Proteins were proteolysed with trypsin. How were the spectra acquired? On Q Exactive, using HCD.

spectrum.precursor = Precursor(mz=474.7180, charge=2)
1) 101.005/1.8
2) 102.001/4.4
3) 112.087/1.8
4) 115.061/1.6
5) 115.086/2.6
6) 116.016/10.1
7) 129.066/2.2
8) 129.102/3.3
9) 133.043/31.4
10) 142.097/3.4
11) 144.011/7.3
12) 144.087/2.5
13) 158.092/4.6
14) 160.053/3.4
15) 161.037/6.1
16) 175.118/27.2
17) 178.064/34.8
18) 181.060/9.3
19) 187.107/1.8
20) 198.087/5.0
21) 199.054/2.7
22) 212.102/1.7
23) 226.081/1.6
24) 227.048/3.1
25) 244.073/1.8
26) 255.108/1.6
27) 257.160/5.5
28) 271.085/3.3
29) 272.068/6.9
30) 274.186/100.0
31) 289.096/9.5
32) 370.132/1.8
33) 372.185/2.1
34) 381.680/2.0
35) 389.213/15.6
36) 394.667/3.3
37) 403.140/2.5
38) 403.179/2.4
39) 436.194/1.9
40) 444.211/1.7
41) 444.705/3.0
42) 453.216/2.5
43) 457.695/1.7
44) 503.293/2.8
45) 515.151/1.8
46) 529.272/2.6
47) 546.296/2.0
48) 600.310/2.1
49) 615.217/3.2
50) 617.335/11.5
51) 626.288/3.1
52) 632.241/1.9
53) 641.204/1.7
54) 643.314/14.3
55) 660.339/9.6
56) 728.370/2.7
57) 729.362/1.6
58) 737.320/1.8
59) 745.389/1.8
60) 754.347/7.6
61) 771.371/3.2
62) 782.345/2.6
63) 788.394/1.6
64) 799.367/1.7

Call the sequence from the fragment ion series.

Precursor m/z 474.7180 at 2+ works out to 947.421 Da neutral mass.

From a start of water plus a proton (19.018), the y ions read from the C-terminal end:
y1 175.118: +156.100 = R
y2 274.186: +99.068 = V
y3 389.213: +115.027 = D
y4 546.296: +157.083 = R(+0.98)
y5 660.339: +114.043 = N
y6 788.394: +128.055 = Q
Last y ion to MH+: 160.03 = C(+57.02)

b series | from N-terminus | start H+ (1.007):
b2 289.096: +288.089 = a gap, perhaps C(+57.02) + Q
b3 403.140: +114.044 = N

The peptide comes out as C[+57.0215]QNR[+0.9840]DVR, calculated mass 947.424 Da.

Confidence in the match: 90%
Peaks accounted for: y2 (274.186), a1 (133.043), y1 (175.118), y3 (389.213), y5-NH3 (643.314), y5 (660.339), b2 (289.096), b2-NH3 (272.068), y2-NH3 (257.160), y1-NH3 (158.092), b2-H2O (271.085), y6-NH3 (771.371), y4-NH3 (529.272), b3 (403.140), y3-NH3 (372.185), y4 (546.296), R-NH3 immonium (112.087), y6 (788.394)